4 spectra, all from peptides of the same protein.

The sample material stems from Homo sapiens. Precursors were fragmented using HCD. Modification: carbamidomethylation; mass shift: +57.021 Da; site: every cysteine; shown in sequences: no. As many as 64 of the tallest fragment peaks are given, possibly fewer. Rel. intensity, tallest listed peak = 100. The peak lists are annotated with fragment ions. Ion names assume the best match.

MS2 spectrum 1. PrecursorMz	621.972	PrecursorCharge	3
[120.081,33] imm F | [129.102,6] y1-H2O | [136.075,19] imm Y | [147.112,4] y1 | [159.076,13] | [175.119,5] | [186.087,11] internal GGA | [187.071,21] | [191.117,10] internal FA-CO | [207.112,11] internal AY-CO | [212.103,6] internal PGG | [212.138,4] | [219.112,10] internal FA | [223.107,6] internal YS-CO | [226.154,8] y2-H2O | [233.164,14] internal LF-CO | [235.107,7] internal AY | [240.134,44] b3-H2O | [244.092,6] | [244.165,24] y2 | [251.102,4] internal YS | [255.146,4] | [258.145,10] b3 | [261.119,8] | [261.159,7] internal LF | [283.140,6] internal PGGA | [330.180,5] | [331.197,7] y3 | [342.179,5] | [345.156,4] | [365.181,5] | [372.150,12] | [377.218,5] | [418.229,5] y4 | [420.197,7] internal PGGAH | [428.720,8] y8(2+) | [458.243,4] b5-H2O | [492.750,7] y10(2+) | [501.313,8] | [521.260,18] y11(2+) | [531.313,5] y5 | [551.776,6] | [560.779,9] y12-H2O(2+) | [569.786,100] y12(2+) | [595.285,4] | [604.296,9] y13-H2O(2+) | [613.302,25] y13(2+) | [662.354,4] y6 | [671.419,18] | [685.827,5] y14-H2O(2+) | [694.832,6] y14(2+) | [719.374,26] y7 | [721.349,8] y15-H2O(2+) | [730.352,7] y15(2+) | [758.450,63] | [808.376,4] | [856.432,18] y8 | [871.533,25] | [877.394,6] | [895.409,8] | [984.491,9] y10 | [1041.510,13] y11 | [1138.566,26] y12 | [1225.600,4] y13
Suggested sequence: GSLFAYSPGGAHGMLSSPK
Confidence in the match: 0.99

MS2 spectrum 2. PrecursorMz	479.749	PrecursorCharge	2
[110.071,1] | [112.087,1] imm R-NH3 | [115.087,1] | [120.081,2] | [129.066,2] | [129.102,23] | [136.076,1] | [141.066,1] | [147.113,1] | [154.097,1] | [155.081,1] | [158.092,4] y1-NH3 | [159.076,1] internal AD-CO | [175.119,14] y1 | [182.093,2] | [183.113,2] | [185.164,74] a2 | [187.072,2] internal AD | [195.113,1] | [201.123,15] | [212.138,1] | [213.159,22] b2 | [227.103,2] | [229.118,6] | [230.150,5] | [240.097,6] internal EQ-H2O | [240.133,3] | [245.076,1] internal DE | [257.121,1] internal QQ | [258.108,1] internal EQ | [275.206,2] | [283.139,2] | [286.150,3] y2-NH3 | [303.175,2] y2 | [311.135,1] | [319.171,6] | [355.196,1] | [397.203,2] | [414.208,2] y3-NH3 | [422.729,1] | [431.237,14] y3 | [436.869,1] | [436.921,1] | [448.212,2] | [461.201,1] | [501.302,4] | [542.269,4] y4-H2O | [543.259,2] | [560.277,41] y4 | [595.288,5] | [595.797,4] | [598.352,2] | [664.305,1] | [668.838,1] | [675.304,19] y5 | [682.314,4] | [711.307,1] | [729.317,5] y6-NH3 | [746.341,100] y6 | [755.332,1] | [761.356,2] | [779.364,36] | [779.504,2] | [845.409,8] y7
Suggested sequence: LVADEQQR
Confidence in the match: 0.99

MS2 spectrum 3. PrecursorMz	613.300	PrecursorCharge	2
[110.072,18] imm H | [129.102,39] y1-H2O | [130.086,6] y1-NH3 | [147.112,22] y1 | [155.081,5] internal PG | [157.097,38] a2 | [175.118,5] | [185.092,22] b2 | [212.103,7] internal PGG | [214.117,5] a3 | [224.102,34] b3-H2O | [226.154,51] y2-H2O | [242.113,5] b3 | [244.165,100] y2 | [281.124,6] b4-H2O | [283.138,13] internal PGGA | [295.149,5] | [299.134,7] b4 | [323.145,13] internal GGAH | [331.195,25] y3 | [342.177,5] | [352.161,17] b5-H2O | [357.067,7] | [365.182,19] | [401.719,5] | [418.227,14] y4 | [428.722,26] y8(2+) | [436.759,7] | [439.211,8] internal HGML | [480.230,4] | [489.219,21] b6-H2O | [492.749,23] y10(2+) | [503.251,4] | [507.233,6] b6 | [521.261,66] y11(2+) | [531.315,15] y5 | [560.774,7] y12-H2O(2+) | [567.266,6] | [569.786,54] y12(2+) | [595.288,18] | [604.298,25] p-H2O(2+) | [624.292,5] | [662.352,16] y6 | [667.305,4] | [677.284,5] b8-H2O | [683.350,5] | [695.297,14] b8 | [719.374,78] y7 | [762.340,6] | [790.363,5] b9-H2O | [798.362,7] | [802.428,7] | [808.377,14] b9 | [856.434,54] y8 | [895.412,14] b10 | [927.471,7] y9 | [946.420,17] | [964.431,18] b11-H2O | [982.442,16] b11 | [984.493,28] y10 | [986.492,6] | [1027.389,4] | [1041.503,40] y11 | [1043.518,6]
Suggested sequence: SPGGAHGMLSSPK
Confidence in the match: 0.99

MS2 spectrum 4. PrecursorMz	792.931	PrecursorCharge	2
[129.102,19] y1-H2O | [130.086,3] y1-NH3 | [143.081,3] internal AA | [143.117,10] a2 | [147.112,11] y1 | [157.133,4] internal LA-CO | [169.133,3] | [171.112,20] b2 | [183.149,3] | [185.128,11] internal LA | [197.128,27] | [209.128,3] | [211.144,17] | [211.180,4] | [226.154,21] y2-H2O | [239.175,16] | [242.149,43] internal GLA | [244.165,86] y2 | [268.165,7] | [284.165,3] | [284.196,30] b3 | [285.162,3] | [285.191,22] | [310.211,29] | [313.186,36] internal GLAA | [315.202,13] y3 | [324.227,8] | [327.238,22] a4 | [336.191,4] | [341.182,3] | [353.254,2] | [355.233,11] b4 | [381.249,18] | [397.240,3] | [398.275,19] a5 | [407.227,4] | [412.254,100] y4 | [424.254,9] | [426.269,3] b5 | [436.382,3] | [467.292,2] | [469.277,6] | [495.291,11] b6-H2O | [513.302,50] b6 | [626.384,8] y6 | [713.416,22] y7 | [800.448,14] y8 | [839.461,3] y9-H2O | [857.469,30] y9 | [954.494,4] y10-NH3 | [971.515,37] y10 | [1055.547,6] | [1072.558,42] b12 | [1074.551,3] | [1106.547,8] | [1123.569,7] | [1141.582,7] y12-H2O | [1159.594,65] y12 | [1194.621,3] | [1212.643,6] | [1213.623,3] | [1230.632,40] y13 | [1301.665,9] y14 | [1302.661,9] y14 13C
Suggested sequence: LGLAASTNGSSITPAPK
Confidence in the match: 0.99

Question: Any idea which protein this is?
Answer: AT-rich interactive domain-containing protein 3A (ARID3A, Q99856).

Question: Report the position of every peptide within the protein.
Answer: GSLFAYSPGGAHGMLSSPK (356-374), SPGGAHGMLSSPK (362-374), LGLAASTNGSSITPAPK (380-396), LVADEQQR (465-472).

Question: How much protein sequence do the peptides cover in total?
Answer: 7%, that is 44 of 593 residues.